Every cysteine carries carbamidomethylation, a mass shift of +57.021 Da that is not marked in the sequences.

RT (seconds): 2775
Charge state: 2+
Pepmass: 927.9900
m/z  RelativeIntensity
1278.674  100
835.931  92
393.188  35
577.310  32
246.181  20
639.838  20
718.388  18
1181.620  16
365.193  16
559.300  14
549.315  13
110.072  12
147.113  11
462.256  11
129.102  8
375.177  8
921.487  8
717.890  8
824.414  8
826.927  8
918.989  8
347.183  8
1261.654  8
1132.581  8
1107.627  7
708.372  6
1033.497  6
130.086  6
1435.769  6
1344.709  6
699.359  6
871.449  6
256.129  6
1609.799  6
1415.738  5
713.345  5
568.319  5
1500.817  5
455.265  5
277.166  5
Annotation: 147.113 is y1 +K | 246.181 is y2 +V | 462.256 is y4 +SE | 824.414 is y7 +TFN | 1181.620 is y10 +PFI | 1278.674 is y11 +P | 639.838 is y11++ | 1415.738 is y12 +H | 708.372 is y12++ | 835.931 is y15++ +PGT | 871.449 is y16++ +A | 577.310 is b6 | 1609.799 is b15 | 129.102 is y1-H2O | 130.086 is y1-NH3 | 699.359 is y12-H2O++ | 826.927 is y15-H2O++ | 559.300 is b6-H2O | 549.315 is a6 | 918.989 is precursor-H2O++ | 256.129 is int PGT | 393.188 is int PGTH | 455.265 is int PPFI | 110.072 is imm H
Peptide call: LAPGTHPPFITFNSEVK - confident, 99%
Bond coverage: 9 of 16
Taxon: Homo sapiens

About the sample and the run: Derived from Homo sapiens. For these spectra the fragmentation method was HCD.